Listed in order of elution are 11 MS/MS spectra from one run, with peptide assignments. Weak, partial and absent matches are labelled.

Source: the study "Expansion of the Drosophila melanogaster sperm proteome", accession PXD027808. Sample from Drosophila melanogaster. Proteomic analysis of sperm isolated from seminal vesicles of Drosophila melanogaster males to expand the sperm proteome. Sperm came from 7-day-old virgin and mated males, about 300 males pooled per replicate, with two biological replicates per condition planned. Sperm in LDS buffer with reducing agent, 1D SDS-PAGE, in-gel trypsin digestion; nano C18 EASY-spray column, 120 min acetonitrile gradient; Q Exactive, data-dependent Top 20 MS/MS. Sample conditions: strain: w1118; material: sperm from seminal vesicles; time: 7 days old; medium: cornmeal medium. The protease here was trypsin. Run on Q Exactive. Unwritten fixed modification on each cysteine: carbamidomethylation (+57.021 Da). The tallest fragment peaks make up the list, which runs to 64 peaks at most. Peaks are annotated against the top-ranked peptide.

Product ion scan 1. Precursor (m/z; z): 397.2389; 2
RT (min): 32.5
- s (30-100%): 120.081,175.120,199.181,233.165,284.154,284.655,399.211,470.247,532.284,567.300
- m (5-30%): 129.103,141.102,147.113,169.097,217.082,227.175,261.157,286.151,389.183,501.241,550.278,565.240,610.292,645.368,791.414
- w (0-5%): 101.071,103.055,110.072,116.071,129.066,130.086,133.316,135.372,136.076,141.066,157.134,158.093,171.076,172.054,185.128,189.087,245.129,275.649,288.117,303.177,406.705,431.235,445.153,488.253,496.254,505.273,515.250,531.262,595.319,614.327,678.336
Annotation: y1 (175.120), y3 (399.211), y4 (470.247), y5 (567.300), y5^2 (284.154), b2 (227.175), y1-NH3 (158.093), y5-NH3 (550.278), a2 (199.181), int. PA-CO (141.102), int. PA (169.097), imm H (110.072)
Call: LIPASHR
Match probability: 0.55
Neutral mass: 792.463 Da

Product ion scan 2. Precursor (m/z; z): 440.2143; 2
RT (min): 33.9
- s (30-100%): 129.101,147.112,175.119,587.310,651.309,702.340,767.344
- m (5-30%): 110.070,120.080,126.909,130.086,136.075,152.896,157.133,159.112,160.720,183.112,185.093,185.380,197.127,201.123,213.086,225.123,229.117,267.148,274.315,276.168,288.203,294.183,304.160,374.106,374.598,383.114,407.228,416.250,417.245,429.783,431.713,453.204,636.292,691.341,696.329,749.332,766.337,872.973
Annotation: y1 (175.119), y2 (304.160), y3 (417.245), y5 (651.309), y6 (766.337), b2 (229.117), y5-CH4SO (587.310), y6-CH4SO (702.340), a2 (201.123)
Call: LDSM[+15.9949]LER
Match probability: 0.85
Neutral mass: 878.414 Da

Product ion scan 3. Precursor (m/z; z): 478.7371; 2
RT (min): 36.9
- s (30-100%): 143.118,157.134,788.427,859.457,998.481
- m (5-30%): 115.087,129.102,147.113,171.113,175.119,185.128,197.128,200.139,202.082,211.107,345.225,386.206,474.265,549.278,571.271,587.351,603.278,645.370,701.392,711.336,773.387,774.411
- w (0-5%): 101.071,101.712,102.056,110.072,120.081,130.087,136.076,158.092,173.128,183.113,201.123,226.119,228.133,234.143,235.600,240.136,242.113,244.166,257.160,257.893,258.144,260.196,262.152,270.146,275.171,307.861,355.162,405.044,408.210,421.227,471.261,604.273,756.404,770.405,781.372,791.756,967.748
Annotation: no assignments
Call: none found
Neutral mass: 955.460 Da

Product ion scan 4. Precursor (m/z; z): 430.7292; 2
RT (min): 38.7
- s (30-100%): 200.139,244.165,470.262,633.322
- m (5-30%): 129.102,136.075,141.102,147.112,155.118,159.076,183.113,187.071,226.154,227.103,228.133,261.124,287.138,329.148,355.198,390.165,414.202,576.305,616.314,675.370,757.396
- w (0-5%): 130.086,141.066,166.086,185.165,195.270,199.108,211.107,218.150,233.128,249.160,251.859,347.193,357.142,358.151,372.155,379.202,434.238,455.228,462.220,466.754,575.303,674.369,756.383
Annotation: y1 (147.112), y2 (244.165), y4 (470.262), y5 (633.322), b2 (228.133), y1-H2O (129.102), y1-NH3 (130.086), y2-H2O (226.154), y3-H2O (355.198), b2-NH3 (211.107), a2 (200.139), int. PE-CO (199.108), int. PE (227.103), int. YP-CO (233.128), int. YP (261.124), int. YPE-H2O (372.155), int. YPE (390.165), imm Y (136.075)
Call: NIYPEPK
Match probability: 0.50
Neutral mass: 859.444 Da

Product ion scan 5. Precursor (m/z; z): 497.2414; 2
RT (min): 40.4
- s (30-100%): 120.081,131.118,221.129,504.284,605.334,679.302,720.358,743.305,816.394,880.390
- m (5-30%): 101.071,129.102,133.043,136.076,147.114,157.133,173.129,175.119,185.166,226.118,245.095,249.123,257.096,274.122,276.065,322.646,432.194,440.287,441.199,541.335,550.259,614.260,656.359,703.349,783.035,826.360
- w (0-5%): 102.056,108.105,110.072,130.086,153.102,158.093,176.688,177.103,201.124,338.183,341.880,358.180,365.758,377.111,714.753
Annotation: y1 (147.114), y4 (504.284), y5 (605.334), y6 (720.358), y7 (880.390), b2 (274.122), y1-H2O (129.102), y1-NH3 (130.086), y4-CH4SO (440.287), y5-CH4SO (541.335), y6-CH4SO (656.359), y7-CH4SO (816.394), int. PM[+15.9949]L (358.180), int. CDT (377.111), imm C(cam) (133.043)
Call: ICDTPM[+15.9949]LK
Match probability: 0.95
Neutral mass: 992.468 Da

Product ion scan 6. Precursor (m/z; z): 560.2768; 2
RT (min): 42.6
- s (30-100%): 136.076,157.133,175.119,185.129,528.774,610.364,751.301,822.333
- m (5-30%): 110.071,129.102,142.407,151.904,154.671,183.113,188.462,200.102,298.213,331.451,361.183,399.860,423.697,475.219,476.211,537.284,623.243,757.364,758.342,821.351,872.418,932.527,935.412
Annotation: y1 (175.119), y7 (822.333), b2 (185.129), b3 (298.213), a2 (157.133)
Call: LALDGSECVR
Match probability: 0.40
Neutral mass: 1118.539 Da

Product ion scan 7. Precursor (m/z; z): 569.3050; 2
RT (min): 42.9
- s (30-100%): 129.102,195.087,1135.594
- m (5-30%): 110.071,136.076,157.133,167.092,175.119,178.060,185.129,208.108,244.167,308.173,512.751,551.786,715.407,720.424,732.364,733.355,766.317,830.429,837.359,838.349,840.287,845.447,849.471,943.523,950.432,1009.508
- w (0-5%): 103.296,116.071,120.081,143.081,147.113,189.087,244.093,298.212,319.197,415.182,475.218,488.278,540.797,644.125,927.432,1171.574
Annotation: no assignments
Call: none found
Neutral mass: 1136.595 Da

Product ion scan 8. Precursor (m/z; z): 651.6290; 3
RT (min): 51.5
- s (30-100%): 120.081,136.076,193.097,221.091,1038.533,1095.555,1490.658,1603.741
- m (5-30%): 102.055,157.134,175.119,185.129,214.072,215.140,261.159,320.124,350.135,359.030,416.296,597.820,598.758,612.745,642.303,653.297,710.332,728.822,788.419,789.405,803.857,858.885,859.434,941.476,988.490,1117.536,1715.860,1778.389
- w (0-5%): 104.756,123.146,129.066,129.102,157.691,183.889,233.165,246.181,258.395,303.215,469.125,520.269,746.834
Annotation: no assignments
Call: not identified
Neutral mass: 1951.865 Da

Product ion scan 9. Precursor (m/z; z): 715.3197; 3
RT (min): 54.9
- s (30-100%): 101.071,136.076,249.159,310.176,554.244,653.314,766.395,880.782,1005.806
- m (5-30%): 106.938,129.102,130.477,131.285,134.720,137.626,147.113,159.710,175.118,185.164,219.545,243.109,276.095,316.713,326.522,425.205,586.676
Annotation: y1 (147.113), y2 (310.176), y3 (425.205), y4 (554.244), y5 (653.314), y6 (766.395), y1-H2O (129.102), int. QN (243.109), imm Q (101.071), imm Y (136.076)
Call: TSQNSELNNM[+15.9949]QDLVEDYK
Match probability: 0.90
Species: Homo sapiens | Neutral mass: 2142.937 Da

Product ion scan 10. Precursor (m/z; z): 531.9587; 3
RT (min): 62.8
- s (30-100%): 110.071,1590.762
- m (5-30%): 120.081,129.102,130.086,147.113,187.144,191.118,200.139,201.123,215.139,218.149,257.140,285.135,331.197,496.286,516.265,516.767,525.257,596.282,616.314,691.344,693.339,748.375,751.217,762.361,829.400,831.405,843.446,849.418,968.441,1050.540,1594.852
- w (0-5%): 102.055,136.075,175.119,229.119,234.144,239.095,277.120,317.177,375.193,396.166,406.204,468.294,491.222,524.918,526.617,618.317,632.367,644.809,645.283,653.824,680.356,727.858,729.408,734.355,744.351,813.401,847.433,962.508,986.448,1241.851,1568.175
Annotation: y1 (147.113), y2 (218.149), y6 (632.367), b4 (496.286), b5^2 (317.177), b6 (748.375), b7 (849.418), b8 (962.508), y1-H2O (129.102), y1-NH3 (130.086), y2-H2O (200.139), y2-NH3 (201.123), b5-NH3 (616.314), b7-H2O (831.405), b9-H2O^2 (516.265), b12-NH3^2 (680.356), a4 (468.294), int. TL-CO (187.144), int. TL (215.139), int. LD (229.119), imm E (102.055), imm H (110.071)
Call: REPIHDTLSVLDAK
Match probability: 0.95
Species: Drosophila melanogaster | Neutral mass: 1592.854 Da

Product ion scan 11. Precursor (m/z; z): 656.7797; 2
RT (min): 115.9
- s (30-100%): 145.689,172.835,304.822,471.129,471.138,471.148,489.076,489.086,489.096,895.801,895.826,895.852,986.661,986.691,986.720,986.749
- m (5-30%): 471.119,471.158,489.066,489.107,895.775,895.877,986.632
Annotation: no assignments
Call: no reliable match
Neutral mass: 1311.545 Da